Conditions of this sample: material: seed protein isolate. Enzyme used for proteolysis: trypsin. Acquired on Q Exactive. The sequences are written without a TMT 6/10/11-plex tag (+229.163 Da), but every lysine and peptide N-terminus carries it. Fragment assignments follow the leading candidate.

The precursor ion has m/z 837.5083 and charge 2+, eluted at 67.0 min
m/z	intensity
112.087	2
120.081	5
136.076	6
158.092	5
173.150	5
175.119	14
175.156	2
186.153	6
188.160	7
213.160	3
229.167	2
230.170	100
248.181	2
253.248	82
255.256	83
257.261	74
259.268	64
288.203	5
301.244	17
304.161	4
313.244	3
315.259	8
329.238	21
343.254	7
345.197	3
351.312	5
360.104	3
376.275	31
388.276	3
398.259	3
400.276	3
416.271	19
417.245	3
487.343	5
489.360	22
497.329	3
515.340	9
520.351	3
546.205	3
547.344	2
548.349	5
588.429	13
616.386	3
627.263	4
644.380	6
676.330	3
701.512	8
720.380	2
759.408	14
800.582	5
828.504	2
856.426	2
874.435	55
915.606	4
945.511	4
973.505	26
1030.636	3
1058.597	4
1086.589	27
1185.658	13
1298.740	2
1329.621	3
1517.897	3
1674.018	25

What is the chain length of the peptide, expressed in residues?
Its length is 11 residues.

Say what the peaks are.
- 376.28: y1
- 489.36: y2
- 588.43: y3
- 701.51: y4
- 800.58: y5
- 915.61: y6
- 1030.64: y7
- 329.24: b1
- 416.27: b2
- 515.34: b3
- 644.38: b4
- 759.41: b5
- 874.44: b6
- 973.51: b7
- 1086.59: b8
- 1185.66: b9
- 1298.74: b10
- 398.26: b2-H2O
- 497.33: b3-H2O
- 856.43: b6-H2O
- 301.24: a1
- 388.28: a2
- 487.34: a3
- 616.39: a4
- 945.51: a7
- 1058.60: a8
- 828.50: precursor-H2O++
- 1674.02: precursor
- 360.10: internal-EDD
- 230.17: tag ion

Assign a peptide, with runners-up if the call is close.
VSVEDDVLVIK
Conf.: secure
Alternatives: none

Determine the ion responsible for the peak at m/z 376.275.
That peak, m/z 376.275, is y1: the last residue (K), charge 1+.